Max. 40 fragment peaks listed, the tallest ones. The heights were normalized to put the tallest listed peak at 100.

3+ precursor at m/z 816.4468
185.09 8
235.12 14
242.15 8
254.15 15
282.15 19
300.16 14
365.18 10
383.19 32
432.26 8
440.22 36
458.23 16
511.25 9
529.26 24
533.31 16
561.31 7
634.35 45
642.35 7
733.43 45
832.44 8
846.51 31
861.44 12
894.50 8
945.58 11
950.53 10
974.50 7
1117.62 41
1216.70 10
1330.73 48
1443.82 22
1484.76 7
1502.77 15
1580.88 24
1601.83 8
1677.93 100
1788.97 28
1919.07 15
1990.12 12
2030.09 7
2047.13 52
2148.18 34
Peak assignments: {"235.12": "internal-PH", "242.15": "internal-IQ", "282.15": "b3-H2O", "300.16": "b3", "383.19": "b4-H2O", "432.26": "y4", "440.22": "b5-H2O", "458.23": "b5", "511.25": "b6-H2O", "529.26": "b6", "533.31": "y5", "561.31": "internal-PHINV", "634.35": "y6", "642.35": "b7", "733.43": "y7", "846.51": "y8", "894.50": "y17-H2O^2+", "945.58": "y9", "1216.70": "y12", "1443.82": "y14", "1484.76": "b15-H2O", "1502.77": "b15", "1580.88": "y15", "1601.83": "b16", "1677.93": "y16", "1788.97": "y17-NH3", "1919.07": "y18", "1990.12": "y19", "2030.09": "y20-NH3", "2047.13": "y20", "2148.18": "y21"}
Putative peptide: [Formyl]-IGTTGAIQPHINVGDVLVTTASVR (75%); alternatively IGT[Formyl]TGAIQPHINVGDVLVTTASVR (10%)
Too few site-determining ions to place the modification firmly.
Observed mass: 2446.319 Da

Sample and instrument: This sample is of Enterobacter cloacae origin. Protease for the digest: trypsin. For these measurements the instrument was Q Exactive Plus. Note that fragments of known charge are reported as if singly charged.